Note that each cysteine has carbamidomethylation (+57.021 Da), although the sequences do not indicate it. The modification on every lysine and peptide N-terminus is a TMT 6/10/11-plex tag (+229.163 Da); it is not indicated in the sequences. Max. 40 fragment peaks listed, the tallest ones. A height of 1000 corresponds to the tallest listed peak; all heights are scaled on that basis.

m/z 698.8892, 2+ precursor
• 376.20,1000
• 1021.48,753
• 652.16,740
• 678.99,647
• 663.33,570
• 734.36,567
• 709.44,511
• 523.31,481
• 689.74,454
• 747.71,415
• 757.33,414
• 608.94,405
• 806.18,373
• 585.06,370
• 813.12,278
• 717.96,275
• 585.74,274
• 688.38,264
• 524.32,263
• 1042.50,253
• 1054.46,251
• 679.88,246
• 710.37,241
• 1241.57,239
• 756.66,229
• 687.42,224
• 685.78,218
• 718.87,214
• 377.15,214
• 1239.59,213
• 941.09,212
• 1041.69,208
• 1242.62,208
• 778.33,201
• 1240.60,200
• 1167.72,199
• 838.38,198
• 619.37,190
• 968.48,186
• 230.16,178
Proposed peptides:
#1 LFEDATDK: confident
Molecular formula: C57[13C]8H103N11[15N]2O20
Monoisotopic mass: 1395.7651 Da
Error: -0.9 ppm
Bond coverage: 4 of 7
Species: Homo sapiens
Measured neutral mass: 1395.764 Da
Residues whose order the peaks leave open: F2-E3, A5-D7
Peak identities:
- y1, 376.20
- b7, 1021.48
- y4, 663.33
- b4, 734.36
- parent-H2O^2, 689.74
- y7, 1054.46
- y1 isotope, 377.15
- y5, 778.33
- b3, 619.37

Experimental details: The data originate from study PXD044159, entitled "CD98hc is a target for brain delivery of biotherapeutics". Species of origin: Homo sapiens. The proteins were cleaved with trypsin. Spectra from Orbitrap Fusion, fragmentation method CID. Fragments were measured at unit resolution, so match them within 0.5 m/z.